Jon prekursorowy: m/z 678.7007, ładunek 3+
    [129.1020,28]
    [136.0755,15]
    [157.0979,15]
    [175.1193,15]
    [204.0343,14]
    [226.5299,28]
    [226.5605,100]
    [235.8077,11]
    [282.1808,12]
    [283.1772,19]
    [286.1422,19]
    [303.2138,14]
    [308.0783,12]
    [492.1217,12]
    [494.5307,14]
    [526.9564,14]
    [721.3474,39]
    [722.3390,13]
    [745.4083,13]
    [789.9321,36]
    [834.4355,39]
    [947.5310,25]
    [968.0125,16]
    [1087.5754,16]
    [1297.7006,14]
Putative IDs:
- VGVEAPGKYSVILSSDEKR | 0.90
Mods: none; Formula: C89H148N24O30; Calculated monoisotopic mass: 2033.0793 Da; Share of listed intensity explained: 54%; From protein: 1,4-alpha-glucan-branching enzyme (FOMPIDRAFT_61895, S8F0M0); Protein positions: 621-639
Fragment annotation:
    [129.1020,28] <a(2)>
    [136.0755,15] <immonium Y>
    [157.0979,15] <b(2)>
    [175.1193,15] <y(1)>
    [204.0343,14] <?>
    [226.5299,28] <?>
    [226.5605,100] <?>
    [235.8077,11] <?>
    [282.1808,12] <?>
    [283.1772,19] <internal PGK>
    [286.1422,19] <internal GVE>
    [303.2138,14] <y(2)>
    [308.0783,12] <?>
    [492.1217,12] <?>
    [494.5307,14] <?>
    [526.9564,14] <?>
    [721.3474,39] <y(6)>
    [722.3390,13] <?>
    [745.4083,13] <?>
    [789.9321,36] <y(14)(2+)>
    [834.4355,39] <y(7)>
    [947.5310,25] <y(8)>
    [968.0125,16] <y(18)(2+)>
    [1087.5754,16] <b(11)>
    [1297.7006,14] <?>

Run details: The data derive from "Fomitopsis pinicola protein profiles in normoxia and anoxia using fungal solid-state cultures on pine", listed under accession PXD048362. Sample species: Fomitopsis pinicola. Cleavage enzyme: trypsin. For these measurements the instrument was Orbitrap Exploris 480.